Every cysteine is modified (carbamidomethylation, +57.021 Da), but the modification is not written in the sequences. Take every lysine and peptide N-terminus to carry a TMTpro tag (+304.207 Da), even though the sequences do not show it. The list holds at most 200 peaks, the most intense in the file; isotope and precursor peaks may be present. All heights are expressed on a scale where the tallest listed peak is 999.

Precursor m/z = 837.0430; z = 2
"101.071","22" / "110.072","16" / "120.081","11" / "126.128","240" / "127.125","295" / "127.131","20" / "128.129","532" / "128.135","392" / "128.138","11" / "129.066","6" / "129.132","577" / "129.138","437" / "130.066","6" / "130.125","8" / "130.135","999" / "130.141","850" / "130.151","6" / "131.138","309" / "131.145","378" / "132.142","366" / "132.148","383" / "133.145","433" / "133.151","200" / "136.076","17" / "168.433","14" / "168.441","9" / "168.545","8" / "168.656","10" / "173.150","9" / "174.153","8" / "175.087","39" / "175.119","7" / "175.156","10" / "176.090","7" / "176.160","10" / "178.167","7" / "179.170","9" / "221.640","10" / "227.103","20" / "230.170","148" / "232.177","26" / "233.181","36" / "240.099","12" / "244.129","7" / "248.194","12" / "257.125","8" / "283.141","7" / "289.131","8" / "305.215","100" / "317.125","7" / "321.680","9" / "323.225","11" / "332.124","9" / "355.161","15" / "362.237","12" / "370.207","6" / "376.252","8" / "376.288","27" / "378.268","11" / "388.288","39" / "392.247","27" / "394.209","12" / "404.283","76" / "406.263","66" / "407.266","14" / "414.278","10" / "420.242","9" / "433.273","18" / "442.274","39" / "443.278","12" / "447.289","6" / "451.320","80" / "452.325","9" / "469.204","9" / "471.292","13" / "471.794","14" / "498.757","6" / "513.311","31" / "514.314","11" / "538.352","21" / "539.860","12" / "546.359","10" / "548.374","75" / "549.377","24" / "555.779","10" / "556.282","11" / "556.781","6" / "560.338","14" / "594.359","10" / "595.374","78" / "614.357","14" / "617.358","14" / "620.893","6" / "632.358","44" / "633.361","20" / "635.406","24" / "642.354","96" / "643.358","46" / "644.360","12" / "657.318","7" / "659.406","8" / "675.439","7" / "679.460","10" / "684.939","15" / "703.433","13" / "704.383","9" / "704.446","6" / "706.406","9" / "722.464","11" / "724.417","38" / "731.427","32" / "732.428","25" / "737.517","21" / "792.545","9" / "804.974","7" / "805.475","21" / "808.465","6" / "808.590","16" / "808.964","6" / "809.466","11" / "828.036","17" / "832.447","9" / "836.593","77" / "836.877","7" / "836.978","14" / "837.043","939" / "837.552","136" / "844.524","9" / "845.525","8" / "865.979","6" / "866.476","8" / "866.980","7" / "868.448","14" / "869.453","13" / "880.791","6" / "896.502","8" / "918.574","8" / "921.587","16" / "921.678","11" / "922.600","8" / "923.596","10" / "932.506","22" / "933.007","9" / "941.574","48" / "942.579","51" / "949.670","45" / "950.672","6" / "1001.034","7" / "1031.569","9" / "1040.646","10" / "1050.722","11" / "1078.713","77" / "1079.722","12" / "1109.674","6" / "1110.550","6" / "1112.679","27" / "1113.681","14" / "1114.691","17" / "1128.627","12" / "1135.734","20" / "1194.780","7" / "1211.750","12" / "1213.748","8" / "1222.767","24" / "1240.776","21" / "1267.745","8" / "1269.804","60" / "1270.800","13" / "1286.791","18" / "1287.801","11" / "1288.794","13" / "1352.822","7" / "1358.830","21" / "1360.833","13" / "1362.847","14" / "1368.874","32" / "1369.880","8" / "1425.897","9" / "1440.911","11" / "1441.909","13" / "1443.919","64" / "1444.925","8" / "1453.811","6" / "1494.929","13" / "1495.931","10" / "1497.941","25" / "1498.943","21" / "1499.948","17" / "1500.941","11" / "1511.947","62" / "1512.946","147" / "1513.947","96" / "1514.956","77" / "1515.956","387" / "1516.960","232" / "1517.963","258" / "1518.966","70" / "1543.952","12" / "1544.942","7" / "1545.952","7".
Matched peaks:
  451.320 y1 +K
  538.352 y2 +S
  595.374 y3 +G
  724.417 y4 +E
  1269.804 y6 +KL
  635.406 y6^2+
  404.283 b1 +V
  949.670 b3 +KL
  1078.713 b4 +E
  539.860 b4^2+
  1135.734 b5 +G
  1222.767 b6 +S
  706.406 y4-18
  376.288 a1
  808.590 a2
  921.678 a3
  1050.722 a4
  828.036 p-18^2+
  837.043 p^2+
  305.215 cleaved tag
  126.128 reporter ion
  127.125 reporter ion
  127.131 reporter ion
  128.129 reporter ion
  128.135 reporter ion
  128.138 reporter ion
  129.132 reporter ion
  129.138 reporter ion
  130.135 reporter ion
  130.141 reporter ion
  131.138 reporter ion
  131.145 reporter ion
  132.142 reporter ion
  132.148 reporter ion
  133.145 reporter ion
  133.151 reporter ion
  452.325 y1 isotope
  837.552 p^2+ isotope
  950.672 b3 isotope
  1079.722 b4 isotope
  1270.800 y6 isotope
Putative peptide: VKLEGSK
Match probability: 0.90
Modified residues: only the fixed ones | Formula: C57[13C]21H136N12[15N]6O20 | Calculated monoisotopic mass: 1672.0705 Da | Taxon: Homo sapiens | Precursor neutral mass: 1672.071 Da

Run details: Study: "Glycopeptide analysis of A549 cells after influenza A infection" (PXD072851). Experimental condition: organism: Homo sapiens; influenza A virus; strain: A549; material: cells; fraction: F13. Protease: trypsin. Fragmentation by HCD.